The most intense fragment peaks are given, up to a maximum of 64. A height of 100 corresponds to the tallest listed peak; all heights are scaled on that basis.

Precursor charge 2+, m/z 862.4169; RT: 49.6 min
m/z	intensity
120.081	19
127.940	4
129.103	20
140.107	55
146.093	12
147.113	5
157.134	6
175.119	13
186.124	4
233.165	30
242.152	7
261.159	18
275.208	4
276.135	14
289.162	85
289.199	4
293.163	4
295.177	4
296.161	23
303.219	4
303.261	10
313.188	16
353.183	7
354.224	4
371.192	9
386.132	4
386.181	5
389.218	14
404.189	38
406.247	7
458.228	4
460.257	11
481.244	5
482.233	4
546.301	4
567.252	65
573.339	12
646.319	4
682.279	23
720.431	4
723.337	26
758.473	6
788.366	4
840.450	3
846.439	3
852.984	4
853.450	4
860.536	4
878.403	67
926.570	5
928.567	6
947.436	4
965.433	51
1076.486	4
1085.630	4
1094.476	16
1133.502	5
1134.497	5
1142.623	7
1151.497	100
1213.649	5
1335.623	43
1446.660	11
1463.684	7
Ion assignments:
  175.119 y1 +R
  289.162 y3 +GG
  404.189 y4 +D
  567.252 y5 +Y
  682.279 y6 +D
  878.403 y8 +PV
  965.433 y9 +S
  1094.476 y10 +E
  1151.497 y11 +G
  1335.623 y12 +K(+56.03)
  1463.684 y13 +Q
  261.159 b2 +IF
  389.218 b3 +Q
  573.339 b4 +K(+56.03)
  846.439 b7 +GES
  386.181 y4-H2O
  1446.660 y13-NH3
  723.337 y13-H2O(2+)
  233.165 a2
  242.152 K(+56.03)G internal
  276.135 FQ internal
  313.188 QK(+56.03) internal
  353.183 K(+56.03)GE-H2O internal
  371.192 K(+56.03)GE internal
  458.228 K(+56.03)GES internal
  460.257 FQK(+56.03) internal
  120.081 immonium F
Top hit: IFQK(+56.03)GESPVDYDGGR (0.90)
Chemical formula: C76H114N20O26
Precursor error: -1.2 ppm
Share of listed intensity explained: 73%
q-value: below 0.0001
Protein's organism: Homo sapiens
Residues whose order the peaks leave open: I1-F2, P8-V9

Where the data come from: Species sampled: Homo sapiens. The proteins had been digested by trypsin. Fragmentation: HCD; instrument: Q Exactive HF.